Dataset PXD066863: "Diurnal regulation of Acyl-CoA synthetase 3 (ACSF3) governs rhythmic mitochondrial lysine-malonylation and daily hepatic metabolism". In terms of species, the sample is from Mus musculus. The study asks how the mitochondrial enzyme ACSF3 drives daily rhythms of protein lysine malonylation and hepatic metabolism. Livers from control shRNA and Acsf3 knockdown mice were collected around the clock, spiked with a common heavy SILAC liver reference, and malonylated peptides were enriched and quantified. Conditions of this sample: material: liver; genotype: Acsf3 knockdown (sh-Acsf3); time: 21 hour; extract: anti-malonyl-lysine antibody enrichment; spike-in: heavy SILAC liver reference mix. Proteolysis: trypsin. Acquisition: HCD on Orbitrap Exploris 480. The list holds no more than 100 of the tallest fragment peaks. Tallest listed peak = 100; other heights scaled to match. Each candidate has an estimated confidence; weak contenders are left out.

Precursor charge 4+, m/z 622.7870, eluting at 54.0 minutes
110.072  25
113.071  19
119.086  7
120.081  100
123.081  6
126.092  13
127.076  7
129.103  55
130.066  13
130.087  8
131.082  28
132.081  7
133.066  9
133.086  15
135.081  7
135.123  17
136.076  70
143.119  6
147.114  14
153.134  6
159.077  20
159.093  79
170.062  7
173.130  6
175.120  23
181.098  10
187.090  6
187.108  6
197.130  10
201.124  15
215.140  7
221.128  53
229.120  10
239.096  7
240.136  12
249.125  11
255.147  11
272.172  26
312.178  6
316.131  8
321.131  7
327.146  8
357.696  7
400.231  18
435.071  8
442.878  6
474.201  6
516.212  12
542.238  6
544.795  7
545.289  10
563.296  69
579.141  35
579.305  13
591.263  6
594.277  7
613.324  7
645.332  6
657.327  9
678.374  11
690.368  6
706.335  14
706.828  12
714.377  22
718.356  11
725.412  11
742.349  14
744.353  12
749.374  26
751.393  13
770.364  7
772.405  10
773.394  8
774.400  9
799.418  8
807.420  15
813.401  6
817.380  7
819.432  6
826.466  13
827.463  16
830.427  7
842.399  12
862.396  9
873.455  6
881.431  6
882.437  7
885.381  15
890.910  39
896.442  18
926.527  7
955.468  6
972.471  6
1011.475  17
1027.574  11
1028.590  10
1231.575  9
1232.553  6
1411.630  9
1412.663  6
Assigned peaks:
* 175.120 = y(1)
* 272.172 = y(2)
* 400.231 = y(3)
* 563.296 = y(4)
* 749.374 = y(5)
* 896.442 = y(6)
* 1011.475 = y(7)
* 159.077 = b(2)
* 474.201 = b(4)
* 255.147 = y(2)-NH3
* 545.289 = y(4)-H2O
* 327.146 = b(3)-H2O
* 131.082 = a(2)
* 240.136 = AAP internal
* 316.131 = APM(ox) internal
* 120.081 = Imm-F
* 136.076 = Imm-Y
* 159.093 = Imm-W
Best hit: GTWEKPGDAAPM(ox)GYDFWYQPR (85%) / GTWEKP(ox)GDAAPMGYDFWYQPR (5%)
Modifications: oxidation on M12
Mass error: +9.4 ppm
Explained intensity: 37%
Order not shown by the fragments: G1-T2, W3-E4, K5-Y14